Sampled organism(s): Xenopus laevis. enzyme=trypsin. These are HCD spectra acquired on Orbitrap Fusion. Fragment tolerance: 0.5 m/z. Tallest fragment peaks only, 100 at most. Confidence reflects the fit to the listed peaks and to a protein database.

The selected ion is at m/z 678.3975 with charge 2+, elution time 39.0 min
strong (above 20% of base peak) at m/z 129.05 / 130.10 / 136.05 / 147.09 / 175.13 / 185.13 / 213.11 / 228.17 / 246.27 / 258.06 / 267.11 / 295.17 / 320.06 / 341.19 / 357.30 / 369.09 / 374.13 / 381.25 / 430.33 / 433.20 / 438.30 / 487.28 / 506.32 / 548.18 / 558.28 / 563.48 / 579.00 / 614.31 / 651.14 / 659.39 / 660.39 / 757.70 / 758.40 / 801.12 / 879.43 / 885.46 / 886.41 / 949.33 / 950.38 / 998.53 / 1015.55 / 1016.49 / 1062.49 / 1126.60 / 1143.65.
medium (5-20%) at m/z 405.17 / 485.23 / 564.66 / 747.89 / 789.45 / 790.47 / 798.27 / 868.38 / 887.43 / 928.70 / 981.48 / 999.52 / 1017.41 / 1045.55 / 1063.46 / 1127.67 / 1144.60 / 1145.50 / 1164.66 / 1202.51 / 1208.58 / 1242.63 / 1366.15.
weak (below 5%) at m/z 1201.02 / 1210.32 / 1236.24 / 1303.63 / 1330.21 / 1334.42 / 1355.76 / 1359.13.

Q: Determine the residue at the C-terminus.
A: That is lysine (K).

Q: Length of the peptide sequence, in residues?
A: Number of residues: 12.

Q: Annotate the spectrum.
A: 147.09 y1 +K, 246.27 y2 +V, 374.13 y3 +Q, 487.28 y4 +L, 558.28 y5 +A, 659.39 y6 +T, 758.40 y7 +V, 886.41 y8 +Q, 1015.55 y9 +E, 1143.65 y10 +Q, 1242.63 y11 +V, 213.11 b2 +IV, 341.19 b3 +Q, 798.27 b7, 129.05 y1-H2O, 228.17 y2-H2O, 998.53 y9-NH3, 1126.60 y10-NH3, 185.13 a2, 660.39 y6 iso1, 887.43 y8 iso1, 999.52 y9-NH3 iso1, 1016.49 y9 iso1, 1127.67 y10-NH3 iso1, 1144.60 y10 iso1

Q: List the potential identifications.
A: IVQEQVTALQVK (0.99)

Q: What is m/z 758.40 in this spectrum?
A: m/z 758.40 is assigned as y7, that is, the last 7 residues (VTALQVK), charge 1+.

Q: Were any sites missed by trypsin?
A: No missed sites.

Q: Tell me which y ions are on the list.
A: y1, y2, y3, y4, y5, y6, y7, y8, y9, y10 and y11.